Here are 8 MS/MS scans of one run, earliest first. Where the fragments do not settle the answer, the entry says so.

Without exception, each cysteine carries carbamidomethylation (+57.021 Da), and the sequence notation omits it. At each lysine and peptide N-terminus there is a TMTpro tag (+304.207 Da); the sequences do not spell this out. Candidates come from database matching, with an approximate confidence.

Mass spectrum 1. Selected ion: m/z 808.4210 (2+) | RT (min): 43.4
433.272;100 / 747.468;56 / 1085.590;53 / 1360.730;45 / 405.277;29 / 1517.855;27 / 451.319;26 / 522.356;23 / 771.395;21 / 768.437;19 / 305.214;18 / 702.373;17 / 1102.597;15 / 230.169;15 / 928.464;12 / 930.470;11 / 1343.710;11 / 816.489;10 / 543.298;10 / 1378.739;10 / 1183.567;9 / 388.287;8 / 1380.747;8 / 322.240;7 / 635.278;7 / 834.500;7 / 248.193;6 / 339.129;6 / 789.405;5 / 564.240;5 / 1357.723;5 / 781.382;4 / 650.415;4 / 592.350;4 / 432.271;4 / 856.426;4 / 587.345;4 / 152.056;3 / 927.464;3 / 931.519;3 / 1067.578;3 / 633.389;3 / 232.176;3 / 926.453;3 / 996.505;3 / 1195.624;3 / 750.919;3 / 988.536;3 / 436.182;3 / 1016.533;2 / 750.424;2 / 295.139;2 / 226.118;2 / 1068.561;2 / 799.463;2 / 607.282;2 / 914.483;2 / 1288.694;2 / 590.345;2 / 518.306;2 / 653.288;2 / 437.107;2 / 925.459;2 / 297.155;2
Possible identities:
1. QPGDS[Phospho]PQAK (99%)
Annotation:
433.272;100 b1 / 747.468;56 y4 / 1085.590;53 y8-H3PO4 / 1360.730;45 unassigned / 405.277;29 a1 / 1517.855;27 unassigned / 451.319;26 y1 / 522.356;23 y2 / 771.395;21 b5-H3PO4 / 768.437;19 unassigned / 305.214;18 whole tag / 702.373;17 b4 / 1102.597;15 unassigned / 230.169;15 unassigned / 928.464;12 unassigned / 930.470;11 unassigned / 1343.710;11 unassigned / 816.489;10 y5-H3PO4 / 543.298;10 y8-H3PO4++ / 1378.739;10 unassigned / 1183.567;9 y8 / 388.287;8 unassigned / 1380.747;8 unassigned / 322.240;7 unassigned / 635.278;7 unassigned / 834.500;7 unassigned / 248.193;6 unassigned / 339.129;6 unassigned / 789.405;5 unassigned / 564.240;5 unassigned / 1357.723;5 unassigned / 781.382;4 unassigned / 650.415;4 y3 / 592.350;4 unassigned / 432.271;4 unassigned / 856.426;4 unassigned / 587.345;4 b3 / 152.056;3 unassigned / 927.464;3 unassigned / 931.519;3 y6-H3PO4 / 1067.578;3 unassigned / 633.389;3 y3-NH3 / 232.176;3 unassigned / 926.453;3 unassigned / 996.505;3 b7-H3PO4 / 1195.624;3 unassigned / 750.919;3 unassigned / 988.536;3 y7-H3PO4 / 436.182;3 unassigned / 1016.533;2 unassigned / 750.424;2 unassigned / 295.139;2 unassigned / 226.118;2 int(PQ) / 1068.561;2 unassigned / 799.463;2 unassigned / 607.282;2 unassigned / 914.483;2 unassigned / 1288.694;2 unassigned / 590.345;2 unassigned / 518.306;2 unassigned / 653.288;2 unassigned / 437.107;2 int(PGDS[Phospho]) / 925.459;2 unassigned / 297.155;2 int(PQA)

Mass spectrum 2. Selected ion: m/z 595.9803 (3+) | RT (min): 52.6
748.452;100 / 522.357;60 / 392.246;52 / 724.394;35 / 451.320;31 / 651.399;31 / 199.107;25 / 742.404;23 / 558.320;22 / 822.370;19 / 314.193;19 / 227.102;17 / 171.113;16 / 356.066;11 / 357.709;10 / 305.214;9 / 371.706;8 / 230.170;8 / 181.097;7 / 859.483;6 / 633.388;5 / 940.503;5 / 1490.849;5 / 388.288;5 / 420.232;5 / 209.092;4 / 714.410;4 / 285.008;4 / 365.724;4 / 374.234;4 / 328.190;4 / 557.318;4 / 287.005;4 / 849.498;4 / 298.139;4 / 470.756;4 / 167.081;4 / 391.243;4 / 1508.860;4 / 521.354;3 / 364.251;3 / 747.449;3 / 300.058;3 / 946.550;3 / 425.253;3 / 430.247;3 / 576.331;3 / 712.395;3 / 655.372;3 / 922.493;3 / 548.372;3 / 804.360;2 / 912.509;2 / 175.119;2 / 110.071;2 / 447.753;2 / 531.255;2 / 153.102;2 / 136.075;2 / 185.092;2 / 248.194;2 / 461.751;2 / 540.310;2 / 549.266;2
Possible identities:
1. SPS[Phospho]PSPTPEAK (90%)
2. SPSPS[Phospho]PTPEAK (10%)
Too few site-determining ions to place the modification firmly.
Annotation (first sequence):
748.452;100 y4 / 522.357;60 y2 / 392.246;52 b1 / 724.394;35 unassigned / 451.320;31 y1 / 651.399;31 y3 / 199.107;25 int(PT) / 742.404;23 b5-H3PO4 / 558.320;22 b3-H3PO4 / 822.370;19 b5-H2O / 314.193;19 unassigned / 227.102;17 int(PE) / 171.113;16 int(PT-CO) / 356.066;11 unassigned / 357.709;10 unassigned / 305.214;9 whole tag / 371.706;8 unassigned / 230.170;8 unassigned / 181.097;7 int(PT-H2O) / 859.483;6 unassigned / 633.388;5 y3-H2O / 940.503;5 b7-H3PO4 / 1490.849;5 unassigned / 388.288;5 unassigned / 420.232;5 unassigned / 209.092;4 int(PE-H2O) / 714.410;4 unassigned / 285.008;4 unassigned / 365.724;4 y4-H2O++ / 374.234;4 unassigned / 328.190;4 unassigned / 557.318;4 unassigned / 287.005;4 unassigned / 849.498;4 y5 / 298.139;4 int(PEA) / 470.756;4 unassigned / 167.081;4 int(PS-H2O) / 391.243;4 unassigned / 1508.860;4 unassigned / 521.354;3 unassigned / 364.251;3 a1 / 747.449;3 unassigned / 300.058;3 unassigned / 946.550;3 y6 / 425.253;3 y5++ / 430.247;3 unassigned / 576.331;3 unassigned / 712.395;3 unassigned / 655.372;3 b4-H3PO4 / 922.493;3 unassigned / 548.372;3 unassigned / 804.360;2 unassigned / 912.509;2 unassigned / 175.119;2 unassigned / 110.071;2 unassigned / 447.753;2 unassigned / 531.255;2 unassigned / 153.102;2 unassigned / 136.075;2 unassigned / 185.092;2 int(PS) / 248.194;2 unassigned / 461.751;2 unassigned / 540.310;2 unassigned / 549.266;2 unassigned

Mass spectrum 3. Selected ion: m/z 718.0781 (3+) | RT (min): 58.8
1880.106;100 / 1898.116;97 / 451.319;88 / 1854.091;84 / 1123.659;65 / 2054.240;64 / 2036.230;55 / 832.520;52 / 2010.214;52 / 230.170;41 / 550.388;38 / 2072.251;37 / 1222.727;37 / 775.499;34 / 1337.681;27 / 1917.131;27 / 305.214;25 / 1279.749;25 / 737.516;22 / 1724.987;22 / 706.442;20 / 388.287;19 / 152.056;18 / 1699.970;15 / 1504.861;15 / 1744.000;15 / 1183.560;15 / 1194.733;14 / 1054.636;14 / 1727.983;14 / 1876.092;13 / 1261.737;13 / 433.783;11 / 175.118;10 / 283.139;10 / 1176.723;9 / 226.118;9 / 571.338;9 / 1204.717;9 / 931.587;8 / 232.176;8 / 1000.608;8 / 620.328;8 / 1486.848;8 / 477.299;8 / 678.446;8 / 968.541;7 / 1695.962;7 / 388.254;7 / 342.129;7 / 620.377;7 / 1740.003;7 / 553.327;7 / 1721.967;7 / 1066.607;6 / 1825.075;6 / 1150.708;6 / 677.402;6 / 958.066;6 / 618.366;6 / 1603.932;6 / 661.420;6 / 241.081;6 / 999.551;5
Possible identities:
1. KESTS[Phospho]VGPQVK (98%)
Annotation:
1880.106;100 unassigned / 1898.116;97 unassigned / 451.319;88 y1 / 1854.091;84 unassigned / 1123.659;65 b5-H3PO4 / 2054.240;64 unassigned / 2036.230;55 unassigned / 832.520;52 y5 / 2010.214;52 unassigned / 230.170;41 unassigned / 550.388;38 y2 / 2072.251;37 unassigned / 1222.727;37 b6-H3PO4 / 775.499;34 y4 / 1337.681;27 unassigned / 1917.131;27 unassigned / 305.214;25 whole tag / 1279.749;25 b7-H3PO4 / 737.516;22 b1 / 1724.987;22 unassigned / 706.442;20 unassigned / 388.287;19 unassigned / 152.056;18 unassigned / 1699.970;15 unassigned / 1504.861;15 b9-H3PO4 / 1744.000;15 unassigned / 1183.560;15 unassigned / 1194.733;14 unassigned / 1054.636;14 b4 / 1727.983;14 unassigned / 1876.092;13 unassigned / 1261.737;13 unassigned / 433.783;11 b2++ / 175.118;10 unassigned / 283.139;10 int(GPQ) / 1176.723;9 unassigned / 226.118;9 unassigned / 571.338;9 unassigned / 1204.717;9 unassigned / 931.587;8 y6 / 232.176;8 unassigned / 1000.608;8 y7-H3PO4 / 620.328;8 unassigned / 1486.848;8 unassigned / 477.299;8 b3++ / 678.446;8 y3 / 968.541;7 unassigned / 1695.962;7 unassigned / 388.254;7 y4++ / 342.129;7 unassigned / 620.377;7 unassigned / 1740.003;7 unassigned / 553.327;7 unassigned / 1721.967;7 unassigned / 1066.607;6 unassigned / 1825.075;6 unassigned / 1150.708;6 unassigned / 677.402;6 unassigned / 958.066;6 unassigned / 618.366;6 unassigned / 1603.932;6 b10-H3PO4 / 661.420;6 y3-NH3 / 241.081;6 unassigned / 999.551;5 unassigned

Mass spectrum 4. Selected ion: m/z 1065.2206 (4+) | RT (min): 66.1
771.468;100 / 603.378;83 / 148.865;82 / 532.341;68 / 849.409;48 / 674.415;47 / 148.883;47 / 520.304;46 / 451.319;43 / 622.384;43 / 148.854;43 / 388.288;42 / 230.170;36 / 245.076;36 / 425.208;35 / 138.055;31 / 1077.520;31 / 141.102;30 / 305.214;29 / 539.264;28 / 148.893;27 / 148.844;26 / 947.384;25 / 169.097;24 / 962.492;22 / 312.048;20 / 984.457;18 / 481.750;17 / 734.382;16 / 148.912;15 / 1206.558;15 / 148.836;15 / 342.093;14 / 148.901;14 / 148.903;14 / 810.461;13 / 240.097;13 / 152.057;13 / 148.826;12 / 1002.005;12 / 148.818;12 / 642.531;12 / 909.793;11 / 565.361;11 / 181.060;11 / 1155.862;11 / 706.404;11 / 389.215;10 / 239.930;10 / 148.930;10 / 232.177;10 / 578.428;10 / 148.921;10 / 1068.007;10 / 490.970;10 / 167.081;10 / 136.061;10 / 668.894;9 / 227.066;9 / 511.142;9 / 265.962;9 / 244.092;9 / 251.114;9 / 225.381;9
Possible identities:
1. GGTMT[Phospho]DLDEQDDESM[Oxidation]ETTGKDEDENSTGNK (90%)
Annotation:
771.468;100 unassigned / 603.378;83 unassigned / 148.865;82 unassigned / 532.341;68 unassigned / 849.409;48 b6-H3PO4 / 674.415;47 unassigned / 148.883;47 unassigned / 520.304;46 b3 / 451.319;43 y1 / 622.384;43 y3 / 148.854;43 unassigned / 388.288;42 unassigned / 230.170;36 unassigned / 245.076;36 unassigned / 425.208;35 unassigned / 138.055;31 unassigned / 1077.520;31 b8-H3PO4 / 141.102;30 unassigned / 305.214;29 whole tag / 539.264;28 unassigned / 148.893;27 unassigned / 148.844;26 unassigned / 947.384;25 b6 / 169.097;24 unassigned / 962.492;22 b7-H3PO4 / 312.048;20 unassigned / 984.457;18 unassigned / 481.750;17 unassigned / 734.382;16 b5-H3PO4 / 148.912;15 unassigned / 1206.558;15 b9-H3PO4 / 148.836;15 unassigned / 342.093;14 unassigned / 148.901;14 unassigned / 148.903;14 unassigned / 810.461;13 y5 / 240.097;13 unassigned / 152.057;13 unassigned / 148.826;12 unassigned / 1002.005;12 y13++ / 148.818;12 unassigned / 642.531;12 unassigned / 909.793;11 unassigned / 565.361;11 y2 / 181.060;11 unassigned / 1155.862;11 unassigned / 706.404;11 y4-NH3 / 389.215;10 unassigned / 239.930;10 unassigned / 148.930;10 unassigned / 232.177;10 unassigned / 578.428;10 unassigned / 148.921;10 unassigned / 1068.007;10 unassigned / 490.970;10 unassigned / 167.081;10 unassigned / 136.061;10 unassigned / 668.894;9 unassigned / 227.066;9 unassigned / 511.142;9 unassigned / 265.962;9 unassigned / 244.092;9 unassigned / 251.114;9 unassigned / 225.381;9 unassigned

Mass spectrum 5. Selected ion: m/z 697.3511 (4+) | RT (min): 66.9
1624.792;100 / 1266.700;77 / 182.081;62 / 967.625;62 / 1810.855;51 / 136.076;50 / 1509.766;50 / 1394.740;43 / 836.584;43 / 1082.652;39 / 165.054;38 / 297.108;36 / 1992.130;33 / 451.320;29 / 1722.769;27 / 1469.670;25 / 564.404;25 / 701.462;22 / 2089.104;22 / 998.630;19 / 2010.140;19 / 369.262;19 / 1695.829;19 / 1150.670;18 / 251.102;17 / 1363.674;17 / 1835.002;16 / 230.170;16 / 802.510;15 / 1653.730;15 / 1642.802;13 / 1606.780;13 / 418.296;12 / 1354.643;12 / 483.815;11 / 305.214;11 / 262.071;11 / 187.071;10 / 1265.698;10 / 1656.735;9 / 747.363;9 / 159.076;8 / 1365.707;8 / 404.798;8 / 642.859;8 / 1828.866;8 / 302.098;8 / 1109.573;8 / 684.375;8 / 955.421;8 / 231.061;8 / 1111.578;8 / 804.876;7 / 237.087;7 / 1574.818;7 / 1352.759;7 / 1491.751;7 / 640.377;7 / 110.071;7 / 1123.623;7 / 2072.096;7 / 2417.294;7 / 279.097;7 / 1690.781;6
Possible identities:
1. SDDSKSS[Phospho]S[Phospho]PEPVTHLK (25%)
2. SDDSKS[Phospho]SS[Phospho]PEPVTHLK (15%)
3. SDDS[Phospho]KSSS[Phospho]PEPVTHLK (15%)
4. S[Phospho]DDSKSSS[Phospho]PEPVTHLK (10%)
Too few site-determining ions to place the modification firmly.
Annotation (first sequence):
1624.792;100 unassigned / 1266.700;77 unassigned / 182.081;62 unassigned / 967.625;62 unassigned / 1810.855;51 unassigned / 136.076;50 unassigned / 1509.766;50 unassigned / 1394.740;43 unassigned / 836.584;43 unassigned / 1082.652;39 unassigned / 165.054;38 unassigned / 297.108;36 unassigned / 1992.130;33 unassigned / 451.320;29 y1 / 1722.769;27 unassigned / 1469.670;25 unassigned / 564.404;25 y2 / 701.462;22 y3 / 2089.104;22 unassigned / 998.630;19 y6 / 2010.140;19 unassigned / 369.262;19 unassigned / 1695.829;19 unassigned / 1150.670;18 unassigned / 251.102;17 unassigned / 1363.674;17 unassigned / 1835.002;16 unassigned / 230.170;16 unassigned / 802.510;15 y4 / 1653.730;15 unassigned / 1642.802;13 unassigned / 1606.780;13 unassigned / 418.296;12 unassigned / 1354.643;12 unassigned / 483.815;11 unassigned / 305.214;11 whole tag / 262.071;11 unassigned / 187.071;10 unassigned / 1265.698;10 unassigned / 1656.735;9 unassigned / 747.363;9 unassigned / 159.076;8 unassigned / 1365.707;8 unassigned / 404.798;8 unassigned / 642.859;8 unassigned / 1828.866;8 unassigned / 302.098;8 unassigned / 1109.573;8 unassigned / 684.375;8 unassigned / 955.421;8 unassigned / 231.061;8 unassigned / 1111.578;8 unassigned / 804.876;7 unassigned / 237.087;7 unassigned / 1574.818;7 unassigned / 1352.759;7 unassigned / 1491.751;7 unassigned / 640.377;7 unassigned / 110.071;7 imm H / 1123.623;7 b5-H2O / 2072.096;7 unassigned / 2417.294;7 unassigned / 279.097;7 unassigned / 1690.781;6 b10-H3PO4

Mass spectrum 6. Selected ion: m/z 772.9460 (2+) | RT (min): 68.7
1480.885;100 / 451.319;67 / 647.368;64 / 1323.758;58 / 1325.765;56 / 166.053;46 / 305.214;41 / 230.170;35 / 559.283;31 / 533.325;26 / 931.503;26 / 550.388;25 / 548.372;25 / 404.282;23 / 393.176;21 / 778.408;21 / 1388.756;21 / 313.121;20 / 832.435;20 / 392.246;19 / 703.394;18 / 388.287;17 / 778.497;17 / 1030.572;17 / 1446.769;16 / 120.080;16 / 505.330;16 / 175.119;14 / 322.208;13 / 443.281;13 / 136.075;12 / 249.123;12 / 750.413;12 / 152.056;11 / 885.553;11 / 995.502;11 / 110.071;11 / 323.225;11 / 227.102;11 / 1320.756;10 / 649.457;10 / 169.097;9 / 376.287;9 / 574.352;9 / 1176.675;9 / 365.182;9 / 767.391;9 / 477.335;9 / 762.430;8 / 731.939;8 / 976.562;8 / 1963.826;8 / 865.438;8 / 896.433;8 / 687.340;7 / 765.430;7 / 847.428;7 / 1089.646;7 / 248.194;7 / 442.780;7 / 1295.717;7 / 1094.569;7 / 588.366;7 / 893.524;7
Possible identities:
1. SLM[Oxidation]DEVVK (99%)
Annotation:
1480.885;100 unassigned / 451.319;67 y1 / 647.368;64 unassigned / 1323.758;58 unassigned / 1325.765;56 unassigned / 166.053;46 unassigned / 305.214;41 whole tag / 230.170;35 unassigned / 559.283;31 unassigned / 533.325;26 unassigned / 931.503;26 b6-CH4SO / 550.388;25 y2 / 548.372;25 unassigned / 404.282;23 unassigned / 393.176;21 unassigned / 778.408;21 unassigned / 1388.756;21 unassigned / 313.121;20 unassigned / 832.435;20 b5-CH4SO / 392.246;19 b1 / 703.394;18 b4-CH4SO / 388.287;17 unassigned / 778.497;17 y4 / 1030.572;17 b7-CH4SO / 1446.769;16 unassigned / 120.080;16 unassigned / 505.330;16 b2 / 175.119;14 unassigned / 322.208;13 unassigned / 443.281;13 unassigned / 136.075;12 unassigned / 249.123;12 unassigned / 750.413;12 unassigned / 152.056;11 unassigned / 885.553;11 unassigned / 995.502;11 b6 / 110.071;11 unassigned / 323.225;11 unassigned / 227.102;11 unassigned / 1320.756;10 unassigned / 649.457;10 y3 / 169.097;9 unassigned / 376.287;9 unassigned / 574.352;9 unassigned / 1176.675;9 unassigned / 365.182;9 unassigned / 767.391;9 b4 / 477.335;9 a2 / 762.430;8 unassigned / 731.939;8 unassigned / 976.562;8 y6-CH4SO / 1963.826;8 unassigned / 865.438;8 unassigned / 896.433;8 b5 / 687.340;7 unassigned / 765.430;7 unassigned / 847.428;7 unassigned / 1089.646;7 y7-CH4SO / 248.194;7 unassigned / 442.780;7 unassigned / 1295.717;7 unassigned / 1094.569;7 b7 / 588.366;7 b3-CH4SO / 893.524;7 y5

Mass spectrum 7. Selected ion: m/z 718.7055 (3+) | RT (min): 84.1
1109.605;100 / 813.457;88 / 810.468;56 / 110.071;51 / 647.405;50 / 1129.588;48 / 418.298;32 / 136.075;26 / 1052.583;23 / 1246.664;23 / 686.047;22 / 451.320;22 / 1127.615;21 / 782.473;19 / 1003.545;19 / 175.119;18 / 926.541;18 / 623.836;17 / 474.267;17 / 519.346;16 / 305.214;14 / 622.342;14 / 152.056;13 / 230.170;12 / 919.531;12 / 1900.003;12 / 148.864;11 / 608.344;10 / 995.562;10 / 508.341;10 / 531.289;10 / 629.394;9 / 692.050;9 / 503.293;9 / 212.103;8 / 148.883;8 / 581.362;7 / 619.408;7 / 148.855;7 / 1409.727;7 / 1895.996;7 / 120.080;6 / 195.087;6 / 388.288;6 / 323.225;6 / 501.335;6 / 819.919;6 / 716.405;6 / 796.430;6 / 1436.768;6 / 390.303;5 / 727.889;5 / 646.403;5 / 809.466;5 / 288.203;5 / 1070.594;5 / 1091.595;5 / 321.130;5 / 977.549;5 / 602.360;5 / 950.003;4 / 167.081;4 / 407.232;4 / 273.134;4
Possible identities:
1. LTQYHGGS[Phospho]LPNVSQLR (99%)
Annotation:
1109.605;100 y11-H3PO4 / 813.457;88 y7 / 810.468;56 b4 / 110.071;51 imm H / 647.405;50 b3 / 1129.588;48 unassigned / 418.298;32 b1 / 136.075;26 imm Y / 1052.583;23 y10-H3PO4 / 1246.664;23 y12-H3PO4 / 686.047;22 p-H3PO4+++ / 451.320;22 unassigned / 1127.615;21 unassigned / 782.473;19 a4 / 1003.545;19 unassigned / 175.119;18 y1 / 926.541;18 y8 / 623.836;17 y12-H3PO4++ / 474.267;17 b5++ / 519.346;16 b2 / 305.214;14 whole tag / 622.342;14 b9-H3PO4++ / 152.056;13 unassigned / 230.170;12 unassigned / 919.531;12 unassigned / 1900.003;12 unassigned / 148.864;11 unassigned / 608.344;10 unassigned / 995.562;10 y9-H3PO4 / 508.341;10 unassigned / 531.289;10 b7++ / 629.394;9 b3-H2O / 692.050;9 unassigned / 503.293;9 y4 / 212.103;8 int(PN) / 148.883;8 unassigned / 581.362;7 unassigned / 619.408;7 a3 / 148.855;7 unassigned / 1409.727;7 y13-H3PO4 / 1895.996;7 unassigned / 120.080;6 unassigned / 195.087;6 int(HG) / 388.288;6 unassigned / 323.225;6 unassigned / 501.335;6 b2-H2O / 819.919;6 y15-H3PO4++ / 716.405;6 y6 / 796.430;6 y7-NH3 / 1436.768;6 unassigned / 390.303;5 a1 / 727.889;5 b11-H3PO4++ / 646.403;5 unassigned / 809.466;5 unassigned / 288.203;5 y2 / 1070.594;5 unassigned / 1091.595;5 unassigned / 321.130;5 unassigned / 977.549;5 unassigned / 602.360;5 y5 / 950.003;4 unassigned / 167.081;4 unassigned / 407.232;4 y7++ / 273.134;4 unassigned

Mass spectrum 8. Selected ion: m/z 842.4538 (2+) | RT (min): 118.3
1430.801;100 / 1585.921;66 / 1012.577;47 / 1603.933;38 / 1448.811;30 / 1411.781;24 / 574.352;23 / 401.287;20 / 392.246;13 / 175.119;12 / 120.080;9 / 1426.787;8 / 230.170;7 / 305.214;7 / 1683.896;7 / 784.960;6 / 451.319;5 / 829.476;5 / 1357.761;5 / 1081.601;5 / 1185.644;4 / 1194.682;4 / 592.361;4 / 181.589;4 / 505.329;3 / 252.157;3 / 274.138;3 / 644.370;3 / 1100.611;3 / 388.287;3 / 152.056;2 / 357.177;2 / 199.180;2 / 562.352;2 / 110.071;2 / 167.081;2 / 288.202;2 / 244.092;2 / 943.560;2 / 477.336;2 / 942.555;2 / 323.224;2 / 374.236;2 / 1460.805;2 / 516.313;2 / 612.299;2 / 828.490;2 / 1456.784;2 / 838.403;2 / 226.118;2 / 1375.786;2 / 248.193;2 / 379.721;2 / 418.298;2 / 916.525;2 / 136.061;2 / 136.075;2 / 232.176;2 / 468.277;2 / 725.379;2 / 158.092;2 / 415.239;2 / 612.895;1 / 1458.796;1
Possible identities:
1. SIS[Phospho]PSALQDLLR (99%)
Annotation:
1430.801;100 unassigned / 1585.921;66 unassigned / 1012.577;47 y9 / 1603.933;38 unassigned / 1448.811;30 unassigned / 1411.781;24 unassigned / 574.352;23 b3-H3PO4 / 401.287;20 y3 / 392.246;13 b1 / 175.119;12 y1 / 120.080;9 unassigned / 1426.787;8 unassigned / 230.170;7 unassigned / 305.214;7 whole tag / 1683.896;7 p / 784.960;6 unassigned / 451.319;5 unassigned / 829.476;5 b6-H3PO4 / 1357.761;5 unassigned / 1081.601;5 y10-H3PO4 / 1185.644;4 b9-H3PO4 / 1194.682;4 y11-H3PO4 / 592.361;4 unassigned / 181.589;4 unassigned / 505.329;3 b2 / 252.157;3 unassigned / 274.138;3 unassigned / 644.370;3 y5 / 1100.611;3 unassigned / 388.287;3 unassigned / 152.056;2 unassigned / 357.177;2 int(LQD) / 199.180;2 unassigned / 562.352;2 unassigned / 110.071;2 unassigned / 167.081;2 unassigned / 288.202;2 y2 / 244.092;2 unassigned / 943.560;2 b7-H3PO4 isotope / 477.336;2 a2 / 942.555;2 b7-H3PO4 / 323.224;2 unassigned / 374.236;2 unassigned / 1460.805;2 unassigned / 516.313;2 y4 / 612.299;2 int(PSALQD) / 828.490;2 y7 / 1456.784;2 unassigned / 838.403;2 b5-H2O / 226.118;2 unassigned / 1375.786;2 unassigned / 248.193;2 unassigned / 379.721;2 unassigned / 418.298;2 unassigned / 916.525;2 unassigned / 136.061;2 unassigned / 136.075;2 unassigned / 232.176;2 unassigned / 468.277;2 unassigned / 725.379;2 unassigned / 158.092;2 y1-NH3 / 415.239;2 unassigned / 612.895;1 unassigned / 1458.796;1 unassigned

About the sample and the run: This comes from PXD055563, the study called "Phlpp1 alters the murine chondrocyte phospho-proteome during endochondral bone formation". Organism of origin: Mus musculus. Conditions of this sample: material: chondrocytes; extract: phosphopeptide enriched (Fe-NTA); fraction: 04. Proteins were subjected to digestion with trypsin. Mass spectrometer used: Orbitrap Fusion Lumos.